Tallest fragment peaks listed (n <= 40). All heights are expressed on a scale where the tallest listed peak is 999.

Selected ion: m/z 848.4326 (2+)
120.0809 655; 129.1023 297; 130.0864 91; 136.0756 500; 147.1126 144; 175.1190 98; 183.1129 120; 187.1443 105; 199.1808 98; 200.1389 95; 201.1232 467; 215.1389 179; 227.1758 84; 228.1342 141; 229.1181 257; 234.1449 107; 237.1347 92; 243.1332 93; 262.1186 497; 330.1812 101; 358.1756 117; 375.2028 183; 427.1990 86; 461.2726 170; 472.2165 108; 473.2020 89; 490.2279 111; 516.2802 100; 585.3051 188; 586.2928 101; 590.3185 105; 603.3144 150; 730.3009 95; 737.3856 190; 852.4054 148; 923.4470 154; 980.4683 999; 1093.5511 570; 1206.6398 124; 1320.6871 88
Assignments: y1 147.11 | y2 234.14 | y4 461.27 | y5 590.32 | y6 737.39 | y7 852.41 | y8 923.45 | y9 980.47 | y10 1093.55 | y11 1206.64 | y12 1320.69 | b2 229.12 | b4 490.23 | b5 603.31 | y1-H2O 129.10 | y1-NH3 130.09 | b3-H2O 358.18 | b4-H2O 472.22 | b4-NH3 473.20 | b5-H2O 585.31 | b5-NH3 586.29 | a2 201.12 | int(LL-CO) 199.18 | int(NL-CO) 200.14 | int(LL) 227.18 | int(NL) 228.13 | int(FN) 262.12 | int(FNL) 375.20 | imm(F) 120.08
Peptide: EVFNLLGADFENLSK
Chance of being right: 0.99
Competing matches: none
Formula: C77H118N18O25
Calculated mass: 1694.8516 Da
Matched intensity: 81%
Backbone bonds with an ion: 12 of 14
Neutral mass: 1694.851 Da
Order not fixed by the main ion series: E1-V2, N12-L13

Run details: Sample from Maribacter sp. MAR_2009_72. Conditions of this sample: strain: MAR_2009_72 (DSM 29384); material: cells; medium: HaHa_100V with 0.3 g/L casamino acids; treatment: galactose; dose: 2 g/L; time: harvest at OD600 0.25. Protease used: trypsin. Recorded with HCD fragmentation (instrument: Q Exactive HF).